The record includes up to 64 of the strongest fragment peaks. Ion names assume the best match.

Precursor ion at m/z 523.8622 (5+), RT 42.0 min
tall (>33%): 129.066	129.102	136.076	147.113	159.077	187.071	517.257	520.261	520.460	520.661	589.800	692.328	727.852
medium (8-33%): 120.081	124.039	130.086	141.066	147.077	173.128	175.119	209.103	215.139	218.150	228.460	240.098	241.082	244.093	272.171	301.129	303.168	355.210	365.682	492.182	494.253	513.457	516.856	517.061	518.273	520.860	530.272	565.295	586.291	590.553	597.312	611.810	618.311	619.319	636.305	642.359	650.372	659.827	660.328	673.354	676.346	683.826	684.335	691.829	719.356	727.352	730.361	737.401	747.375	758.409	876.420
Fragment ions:
mz,ion
147.113,y1
218.150,y2
355.210,y3
518.273,y4
619.319,y5
747.375,y6
876.420,y7
129.102,y1-H2O
130.086,y1-NH3
365.682,y6-NH3++
240.098,b2-H2O
241.082,b2-NH3
492.182,b4-H2O
530.272,b9-H2O++
676.346,b11-NH3++
520.261,p-H2O^5
520.460,p-NH3^5
136.076,Y immonium
520.661,p-NH3^5 isotope
520.860,p-NH3^5 2nd isotope
Candidate: EQHDAQVRLYKEELEQTYHAK
Chance of being right: 90%
Monoisotopic mass: 2614.2776 Da
Backbone bonds with an ion: 7 of 20
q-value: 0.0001
Protein's organism: Homo sapiens
Residues whose order the peaks leave open: E1-L14

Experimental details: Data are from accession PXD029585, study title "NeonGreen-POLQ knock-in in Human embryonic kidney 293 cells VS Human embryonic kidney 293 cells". The sample originates from Homo sapiens. The proteins were cleaved with trypsin. Acquired on Orbitrap Exploris 480 with HCD.